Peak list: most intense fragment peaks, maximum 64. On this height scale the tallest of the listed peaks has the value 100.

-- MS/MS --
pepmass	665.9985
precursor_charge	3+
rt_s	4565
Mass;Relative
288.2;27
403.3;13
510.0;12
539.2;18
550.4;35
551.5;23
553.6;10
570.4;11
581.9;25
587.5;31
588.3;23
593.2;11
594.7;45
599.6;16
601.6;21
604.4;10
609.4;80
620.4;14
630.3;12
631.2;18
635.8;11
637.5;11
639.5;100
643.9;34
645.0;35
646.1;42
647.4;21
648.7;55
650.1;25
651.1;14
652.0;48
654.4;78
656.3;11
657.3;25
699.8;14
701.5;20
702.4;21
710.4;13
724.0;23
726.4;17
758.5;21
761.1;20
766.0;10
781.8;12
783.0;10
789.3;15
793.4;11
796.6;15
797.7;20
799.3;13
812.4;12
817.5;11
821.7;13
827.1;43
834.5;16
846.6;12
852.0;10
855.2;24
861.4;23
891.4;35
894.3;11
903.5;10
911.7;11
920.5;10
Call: SSKELEDMNQK(carb)LFDLR (80%)
Marked peaks: 288.2 (y2), 403.3 (y3), 550.4 (y4), 581.9 (b10 2+), 604.4 (y9 2+), 656.3 (b6-H2O), 657.3 (b6-NH3), 724.0 (b12 2+), 726.4 (y11 2+), 789.3 (b7), 797.7 (b13 2+), 817.5 (y6-NH3), 834.5 (y6), 855.2 (b14 2+), 911.7 (y14 2+ or b15 2+), 920.5 (b8)

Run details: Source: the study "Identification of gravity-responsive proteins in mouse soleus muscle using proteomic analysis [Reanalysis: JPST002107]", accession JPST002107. Sample origin: Mus musculus. Experimental condition: strain: C57BL/6J; material: soleus muscle; treatment: hypergravity. The protein sample was treated with trypsin for digestion. For these measurements the instrument was LTQ Orbitrap Elite. MS2 resolution: low (0.5 m/z tolerance).